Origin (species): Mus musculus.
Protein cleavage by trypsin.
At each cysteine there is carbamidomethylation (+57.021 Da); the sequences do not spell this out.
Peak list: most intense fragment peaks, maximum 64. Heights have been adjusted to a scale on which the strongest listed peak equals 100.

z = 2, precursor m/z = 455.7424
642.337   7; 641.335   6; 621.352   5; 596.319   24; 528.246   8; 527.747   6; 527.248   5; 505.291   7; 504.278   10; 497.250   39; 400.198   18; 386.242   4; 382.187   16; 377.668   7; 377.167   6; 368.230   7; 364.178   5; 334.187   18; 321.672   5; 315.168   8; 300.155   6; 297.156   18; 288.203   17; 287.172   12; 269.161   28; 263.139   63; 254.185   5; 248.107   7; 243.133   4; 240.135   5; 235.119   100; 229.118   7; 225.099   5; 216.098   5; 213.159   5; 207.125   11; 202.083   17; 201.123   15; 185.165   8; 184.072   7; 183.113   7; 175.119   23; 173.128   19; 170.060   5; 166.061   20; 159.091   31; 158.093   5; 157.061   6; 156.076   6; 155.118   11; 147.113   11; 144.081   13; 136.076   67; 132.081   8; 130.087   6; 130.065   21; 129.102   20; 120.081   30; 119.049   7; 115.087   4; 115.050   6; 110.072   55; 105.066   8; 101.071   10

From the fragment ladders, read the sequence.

With m/z 455.7424 and charge 2+, the precursor has a neutral mass of 909.470 Da.

y series (read from the C-terminus; start 19.018, water plus a proton):
y2 263.139: +244.121 = a mass that would fit F + P, or L/I + M
y3 400.198: +137.059 = H
y4 497.250: +97.052 = P
y5 596.319: +99.069 = V
From the last y ion up to MH+: 314.16 = a mass that would fit K + W

b series | from N-terminus | start H+ (1.007):
b ion 115.050: +114.043 = possibly N, or G + G
b ion 202.083: +87.033 = S
b ion 315.168: +113.085 = L/I

These steps get as far as [gap 114.043]SLVPH[gap 244.121], leaving the gaps open. Each L may be isoleucine.

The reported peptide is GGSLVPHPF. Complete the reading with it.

GG accounts for the 114.043 gap (calc. 114.043).
PF accounts for the 244.121 gap (calc. 244.121).
The peptide's calculated mass is 909.471 Da.

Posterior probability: 99%
Peak assignments:
| m/z | ion |
|---|---|
| 110.072 | Imm-H |
| 115.050 | b2 |
| 120.081 | Imm-F |
| 184.072 | b3-H2O |
| 202.083 | b3 |
| 263.139 | y2 |
| 287.172 | a4 |
| 297.156 | b4-H2O |
| 315.168 | b4 |
| 334.187 | internal-VPH |
| 382.187 | y3-H2O |
| 400.198 | y3 |
| 497.250 | y4 |
| 596.319 | y5 |